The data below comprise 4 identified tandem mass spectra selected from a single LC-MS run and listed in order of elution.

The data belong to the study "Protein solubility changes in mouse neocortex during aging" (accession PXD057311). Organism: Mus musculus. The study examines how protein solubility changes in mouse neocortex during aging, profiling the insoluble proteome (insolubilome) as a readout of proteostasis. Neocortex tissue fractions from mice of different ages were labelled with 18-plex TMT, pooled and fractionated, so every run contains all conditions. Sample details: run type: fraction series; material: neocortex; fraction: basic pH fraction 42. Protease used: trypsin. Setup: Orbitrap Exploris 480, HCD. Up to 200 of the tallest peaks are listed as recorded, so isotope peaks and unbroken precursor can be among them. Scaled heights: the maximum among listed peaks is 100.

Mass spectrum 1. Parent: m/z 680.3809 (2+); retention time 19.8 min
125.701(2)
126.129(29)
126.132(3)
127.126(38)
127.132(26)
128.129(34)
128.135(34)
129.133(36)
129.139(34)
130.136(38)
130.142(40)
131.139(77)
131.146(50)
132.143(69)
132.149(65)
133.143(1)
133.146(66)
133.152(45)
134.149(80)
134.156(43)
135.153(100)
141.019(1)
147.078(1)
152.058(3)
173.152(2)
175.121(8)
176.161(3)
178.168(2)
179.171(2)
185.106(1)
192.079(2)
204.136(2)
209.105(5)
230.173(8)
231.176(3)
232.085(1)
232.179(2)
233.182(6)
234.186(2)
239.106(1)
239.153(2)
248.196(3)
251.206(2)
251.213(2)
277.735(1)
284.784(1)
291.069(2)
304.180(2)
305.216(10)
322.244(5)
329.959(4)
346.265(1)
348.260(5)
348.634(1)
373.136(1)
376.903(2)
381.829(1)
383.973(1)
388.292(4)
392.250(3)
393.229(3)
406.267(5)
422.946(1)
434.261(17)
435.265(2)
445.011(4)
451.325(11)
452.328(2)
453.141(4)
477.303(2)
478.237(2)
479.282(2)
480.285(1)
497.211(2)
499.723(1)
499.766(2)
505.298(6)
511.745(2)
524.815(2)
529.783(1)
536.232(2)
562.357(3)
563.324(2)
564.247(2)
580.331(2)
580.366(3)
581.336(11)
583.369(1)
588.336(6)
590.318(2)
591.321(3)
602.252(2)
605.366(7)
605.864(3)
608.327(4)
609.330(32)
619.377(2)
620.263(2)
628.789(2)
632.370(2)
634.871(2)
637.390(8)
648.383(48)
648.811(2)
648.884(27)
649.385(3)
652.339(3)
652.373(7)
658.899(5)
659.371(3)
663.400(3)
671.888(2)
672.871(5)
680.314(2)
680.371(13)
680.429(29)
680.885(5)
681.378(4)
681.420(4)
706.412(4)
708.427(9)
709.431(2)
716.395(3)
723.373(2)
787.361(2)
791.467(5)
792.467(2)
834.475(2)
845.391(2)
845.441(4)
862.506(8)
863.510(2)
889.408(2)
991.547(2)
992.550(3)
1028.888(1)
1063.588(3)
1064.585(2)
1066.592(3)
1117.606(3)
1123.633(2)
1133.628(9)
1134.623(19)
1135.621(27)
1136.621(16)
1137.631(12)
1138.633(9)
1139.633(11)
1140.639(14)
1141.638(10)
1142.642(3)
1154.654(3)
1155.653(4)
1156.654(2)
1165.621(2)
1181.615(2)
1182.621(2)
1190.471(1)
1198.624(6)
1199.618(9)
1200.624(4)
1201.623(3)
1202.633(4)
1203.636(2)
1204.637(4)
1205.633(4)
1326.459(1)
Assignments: tag reporter = 126.129 | tag reporter = 126.132 | tag reporter = 127.126 | tag reporter = 127.132 | tag reporter = 128.129 | tag reporter = 128.135 | tag reporter = 129.133 | tag reporter = 129.139 | tag reporter = 130.136 | tag reporter = 130.142 | tag reporter = 131.139 | tag reporter = 131.146 | tag reporter = 132.143 | tag reporter = 132.149 | tag reporter = 133.143 | tag reporter = 133.146 | tag reporter = 133.152 | tag reporter = 134.149 | tag reporter = 134.156 | tag reporter = 135.153 | tag ion = 305.216 | a1 = 406.267 | b1 = 434.261 | b1 13C = 435.265 | y1 = 451.325 | y1 13C = 452.328 | a2 = 477.303 | b2 = 505.298 | y2-H2O = 562.357 | y2 = 580.366 | b3-CH4SO = 588.336 | y3-H2O = 619.377 | y3 = 637.390 | precursor-CH4SO(2+) = 648.383 | precursor-CH4SO(2+) 13C = 648.884 | precursor-CH4SO(2+) 13C2 = 649.385 | b3 = 652.339 | b4-CH4SO = 659.371 | y4 = 708.427 | y4 13C = 709.431 | b5-CH4SO = 716.395 | b4 = 723.373 | y5-CH4SO = 791.467 | y5-CH4SO 13C = 792.467 | b6-CH4SO = 845.441 | y6-CH4SO = 862.506 | y6-CH4SO 13C = 863.510
Matches:
- (tmtpro)-EAM(ox)AGEK(tmtpro) (high, 90%)
Explained intensity: 68%; From protein: IQ motif and SEC7 domain-containing protein 3 (Iqsec3, Q3TES0); Position in protein: 1029-1035; Protein's organism: Mus musculus; Measured neutral mass: 1358.747 Da; Order taken from the database: none

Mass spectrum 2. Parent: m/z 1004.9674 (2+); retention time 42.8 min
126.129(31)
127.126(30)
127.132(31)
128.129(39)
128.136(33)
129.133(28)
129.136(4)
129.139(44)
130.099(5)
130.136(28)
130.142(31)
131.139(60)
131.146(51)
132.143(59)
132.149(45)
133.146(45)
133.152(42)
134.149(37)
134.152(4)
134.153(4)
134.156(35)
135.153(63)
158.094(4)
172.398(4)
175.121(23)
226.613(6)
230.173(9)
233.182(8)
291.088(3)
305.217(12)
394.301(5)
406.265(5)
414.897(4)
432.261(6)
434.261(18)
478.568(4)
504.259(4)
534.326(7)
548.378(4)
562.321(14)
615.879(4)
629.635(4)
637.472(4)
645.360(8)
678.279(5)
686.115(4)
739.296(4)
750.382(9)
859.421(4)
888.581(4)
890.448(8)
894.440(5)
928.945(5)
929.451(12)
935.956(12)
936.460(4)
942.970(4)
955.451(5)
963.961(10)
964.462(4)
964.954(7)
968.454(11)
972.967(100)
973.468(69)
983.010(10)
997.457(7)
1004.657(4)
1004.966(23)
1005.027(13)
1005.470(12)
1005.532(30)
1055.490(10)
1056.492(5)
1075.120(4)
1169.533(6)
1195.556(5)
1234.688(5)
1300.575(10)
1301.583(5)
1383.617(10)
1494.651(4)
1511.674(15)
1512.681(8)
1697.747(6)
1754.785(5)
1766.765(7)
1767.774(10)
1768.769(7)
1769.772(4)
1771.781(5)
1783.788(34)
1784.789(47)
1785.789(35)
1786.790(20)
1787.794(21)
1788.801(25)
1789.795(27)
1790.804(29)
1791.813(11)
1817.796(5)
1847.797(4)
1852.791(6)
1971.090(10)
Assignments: tag reporter = 126.129 | tag reporter = 127.126 | tag reporter = 127.132 | tag reporter = 128.129 | tag reporter = 128.136 | tag reporter = 129.133 | tag reporter = 129.136 | tag reporter = 129.139 | tag reporter = 130.136 | tag reporter = 130.142 | tag reporter = 131.139 | tag reporter = 131.146 | tag reporter = 132.143 | tag reporter = 132.149 | tag reporter = 133.146 | tag reporter = 133.152 | tag reporter = 134.149 | tag reporter = 134.152 | tag reporter = 134.153 | tag reporter = 134.156 | tag reporter = 135.153 | y1-NH3 = 158.094 | y1 = 175.121 | tag ion = 305.217 | a1 = 406.265 | y4 = 432.261 | b1 = 434.261 | a2 = 534.326 | b2 = 562.321 | b3-CH4SO = 645.360 | y8 = 750.382 | b5-CH4SO = 890.448 | y10 = 968.454 | precursor-CH4SO(2+) = 972.967 | precursor-CH4SO(2+) 13C = 973.468 | precursor(2+) = 1004.966 | precursor(2+) 13C = 1005.470 | y11 = 1055.490 | y11 13C = 1056.492 | y12 = 1169.533 | b8-CH4SO = 1195.556 | y13 = 1300.575 | y13 13C = 1301.583 | y14-CH4SO = 1383.617 | y15-CH4SO = 1511.674 | y15-CH4SO 13C = 1512.681 | b15-NH3 = 1817.796
Matches:
- (tmtpro)-EQM(ox)MNSSMSSGSGSLR (high, 90%)
- (tmtpro)-EQMM(ox)NSSMSSGSGSLR (very low, 5%)
Explained intensity: 68%; From protein: Disks large homolog 3 (Dlg3, P70175); Position in protein: 500-515; Protein's organism: Mus musculus; Measured neutral mass: 2007.920 Da; Order taken from the database: S7-M8, S9-S12, G13-L15

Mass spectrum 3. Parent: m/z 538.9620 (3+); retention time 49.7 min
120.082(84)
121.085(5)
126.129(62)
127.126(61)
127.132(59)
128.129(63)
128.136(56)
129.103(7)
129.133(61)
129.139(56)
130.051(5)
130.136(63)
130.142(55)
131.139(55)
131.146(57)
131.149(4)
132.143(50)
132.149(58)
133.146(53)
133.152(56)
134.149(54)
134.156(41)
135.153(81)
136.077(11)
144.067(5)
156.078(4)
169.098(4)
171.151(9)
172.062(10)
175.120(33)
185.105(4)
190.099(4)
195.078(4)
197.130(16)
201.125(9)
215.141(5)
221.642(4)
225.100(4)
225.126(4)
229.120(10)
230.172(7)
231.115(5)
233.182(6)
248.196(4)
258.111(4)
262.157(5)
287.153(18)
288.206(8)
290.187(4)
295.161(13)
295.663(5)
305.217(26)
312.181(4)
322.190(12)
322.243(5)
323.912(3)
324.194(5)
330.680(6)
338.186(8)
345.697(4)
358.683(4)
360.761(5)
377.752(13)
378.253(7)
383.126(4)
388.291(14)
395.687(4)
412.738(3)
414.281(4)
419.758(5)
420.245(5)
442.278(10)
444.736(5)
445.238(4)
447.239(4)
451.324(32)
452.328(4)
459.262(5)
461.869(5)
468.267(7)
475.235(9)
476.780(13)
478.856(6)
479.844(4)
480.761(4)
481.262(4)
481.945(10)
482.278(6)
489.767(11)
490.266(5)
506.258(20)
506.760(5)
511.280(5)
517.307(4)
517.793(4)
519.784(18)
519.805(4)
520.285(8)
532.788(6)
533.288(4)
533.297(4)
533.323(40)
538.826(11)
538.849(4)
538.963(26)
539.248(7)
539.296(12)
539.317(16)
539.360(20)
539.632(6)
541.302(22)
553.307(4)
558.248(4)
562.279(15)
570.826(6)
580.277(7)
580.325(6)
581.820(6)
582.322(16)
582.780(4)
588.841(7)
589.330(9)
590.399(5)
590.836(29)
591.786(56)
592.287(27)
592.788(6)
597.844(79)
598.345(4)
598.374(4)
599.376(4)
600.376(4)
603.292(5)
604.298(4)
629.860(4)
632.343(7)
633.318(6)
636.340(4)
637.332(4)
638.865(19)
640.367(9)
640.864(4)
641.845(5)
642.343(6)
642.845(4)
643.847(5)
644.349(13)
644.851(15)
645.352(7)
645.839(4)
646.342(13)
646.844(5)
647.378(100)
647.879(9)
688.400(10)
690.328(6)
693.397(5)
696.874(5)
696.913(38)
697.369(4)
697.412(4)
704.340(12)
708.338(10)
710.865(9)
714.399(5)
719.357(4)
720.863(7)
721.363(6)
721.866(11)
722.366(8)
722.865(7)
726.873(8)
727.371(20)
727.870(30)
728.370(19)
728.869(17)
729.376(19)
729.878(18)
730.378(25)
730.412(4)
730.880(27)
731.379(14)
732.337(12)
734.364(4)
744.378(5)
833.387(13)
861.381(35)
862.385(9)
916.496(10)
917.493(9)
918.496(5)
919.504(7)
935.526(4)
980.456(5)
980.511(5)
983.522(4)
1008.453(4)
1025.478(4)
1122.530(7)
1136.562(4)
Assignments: immonium F = 120.082 | immonium F 13C = 121.085 | tag reporter = 126.129 | tag reporter = 127.126 | tag reporter = 127.132 | tag reporter = 128.129 | tag reporter = 128.136 | tag reporter = 129.133 | tag reporter = 129.139 | tag reporter = 130.136 | tag reporter = 130.142 | tag reporter = 131.139 | tag reporter = 131.146 | tag reporter = 131.149 | tag reporter = 132.143 | tag reporter = 132.149 | tag reporter = 133.146 | tag reporter = 133.152 | tag reporter = 134.149 | tag reporter = 134.156 | tag reporter = 135.153 | a1 = 144.067 | b1 = 172.062 | tag ion = 305.217 | y3(2+) = 377.752 | y3(2+) 13C = 378.253 | y4(2+) = 442.278 | a3 = 447.239 | y1 = 451.324 | y1 13C = 452.328 | b3 = 475.235 | y8(3+) = 481.945 | y8(3+) 13C = 482.278 | precursor(3+) = 538.963 | precursor(3+) 13C = 539.296 | precursor(3+) 13C2 = 539.632 | y6(2+) = 570.826 | b8(2+) = 582.780 | y2-NH3 = 590.399 | b4 = 603.292 | b4 13C = 604.298 | y7-NH3(2+) = 640.367 | y7-NH3(2+) 13C = 640.864 | a5 = 704.340 | b5 = 732.337 | a6 = 833.387 | b6 = 861.381 | b6 13C = 862.385 | a7 = 980.456 | b7 = 1008.453
Matches:
- (ac)-EFRQEEFRK(tmtpro) (very high, 99%)
Explained intensity: 49%; From protein: Vesicular glutamate transporter 1 (Slc17a7, Q3TXX4); Position in protein: 2-10; Protein's organism: Mus musculus; Measured neutral mass: 1613.864 Da; Order taken from the database: F2-R3

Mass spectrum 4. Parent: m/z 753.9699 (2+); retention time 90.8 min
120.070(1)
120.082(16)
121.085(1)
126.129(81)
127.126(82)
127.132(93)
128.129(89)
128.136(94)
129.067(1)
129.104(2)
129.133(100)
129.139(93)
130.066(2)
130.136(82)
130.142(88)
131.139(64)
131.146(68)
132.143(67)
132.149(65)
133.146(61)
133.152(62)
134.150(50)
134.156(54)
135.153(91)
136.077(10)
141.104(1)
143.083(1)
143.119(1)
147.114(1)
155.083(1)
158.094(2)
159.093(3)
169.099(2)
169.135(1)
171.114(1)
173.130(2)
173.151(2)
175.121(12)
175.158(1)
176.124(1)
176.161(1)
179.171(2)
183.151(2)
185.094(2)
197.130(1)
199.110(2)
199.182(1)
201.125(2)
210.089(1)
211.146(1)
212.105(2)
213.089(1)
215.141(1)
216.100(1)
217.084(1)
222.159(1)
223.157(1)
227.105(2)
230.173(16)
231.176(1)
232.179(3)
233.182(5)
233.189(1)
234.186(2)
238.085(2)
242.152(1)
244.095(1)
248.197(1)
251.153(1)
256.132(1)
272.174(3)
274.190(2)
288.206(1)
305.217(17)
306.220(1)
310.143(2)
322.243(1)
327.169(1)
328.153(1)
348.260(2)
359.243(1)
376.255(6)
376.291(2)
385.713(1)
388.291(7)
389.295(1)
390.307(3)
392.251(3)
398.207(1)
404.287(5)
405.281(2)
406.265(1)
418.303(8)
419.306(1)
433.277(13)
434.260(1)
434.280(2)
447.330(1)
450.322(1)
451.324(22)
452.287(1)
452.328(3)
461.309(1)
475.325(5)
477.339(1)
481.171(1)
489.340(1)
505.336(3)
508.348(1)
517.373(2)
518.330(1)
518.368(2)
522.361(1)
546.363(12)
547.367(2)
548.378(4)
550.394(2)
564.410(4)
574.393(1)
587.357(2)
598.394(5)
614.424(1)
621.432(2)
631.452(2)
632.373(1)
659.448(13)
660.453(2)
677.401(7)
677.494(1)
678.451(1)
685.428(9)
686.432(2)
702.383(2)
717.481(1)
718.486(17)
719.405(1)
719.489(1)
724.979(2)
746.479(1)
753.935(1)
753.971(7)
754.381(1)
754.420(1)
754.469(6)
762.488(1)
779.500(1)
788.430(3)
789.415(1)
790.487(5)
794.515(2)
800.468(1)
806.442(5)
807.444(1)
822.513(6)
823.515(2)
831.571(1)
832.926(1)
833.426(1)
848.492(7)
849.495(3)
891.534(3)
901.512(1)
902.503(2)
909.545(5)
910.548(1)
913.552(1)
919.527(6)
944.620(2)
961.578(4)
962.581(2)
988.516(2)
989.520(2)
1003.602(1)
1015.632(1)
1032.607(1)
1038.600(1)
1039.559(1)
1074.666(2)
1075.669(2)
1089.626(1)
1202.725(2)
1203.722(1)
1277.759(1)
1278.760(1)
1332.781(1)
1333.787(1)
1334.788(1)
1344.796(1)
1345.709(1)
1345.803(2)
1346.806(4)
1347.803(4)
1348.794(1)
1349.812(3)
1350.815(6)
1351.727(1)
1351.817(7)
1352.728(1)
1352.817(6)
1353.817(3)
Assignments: immonium F = 120.082 | immonium F 13C = 121.085 | tag reporter = 126.129 | tag reporter = 127.126 | tag reporter = 127.132 | tag reporter = 128.129 | tag reporter = 128.136 | tag reporter = 129.133 | tag reporter = 129.139 | tag reporter = 130.136 | tag reporter = 130.142 | tag reporter = 131.139 | tag reporter = 131.146 | tag reporter = 132.143 | tag reporter = 132.149 | tag reporter = 133.146 | tag reporter = 133.152 | tag reporter = 134.150 | tag reporter = 134.156 | tag reporter = 135.153 | immonium Y = 136.077 | tag ion = 305.217 | tag ion 13C = 306.220 | a1 = 405.281 | b1 = 433.277 | b1 13C = 434.280 | y1 = 451.324 | y1 13C = 452.328 | a2 = 518.368 | b2 = 546.363 | b2 13C = 547.367 | y2 = 598.394 | a3 = 631.452 | b3 = 659.448 | b3 13C = 660.453 | y3 = 685.428 | y3 13C = 686.432 | precursor(2+) = 753.971 | precursor(2+) 13C = 754.469 | a4 = 794.515 | b4 = 822.513 | b4 13C = 823.515 | y4 = 848.492 | y4 13C = 849.495 | b5-H2O = 891.534 | b5 = 909.545 | b5 13C = 910.548 | y5 = 961.578 | y5 13C = 962.581 | b6-H2O = 1038.600 | y6 = 1074.666 | y6 13C = 1075.669
Matches:
- (tmtpro)-QLLYSFK(tmtpro) (very high, 99%)
Explained intensity: 83%; From protein: FSD1-like protein (Fsd1l, Q8BYN5); Position in protein: 449-455; Protein's organism: Mus musculus; Measured neutral mass: 1505.925 Da; Order taken from the database: none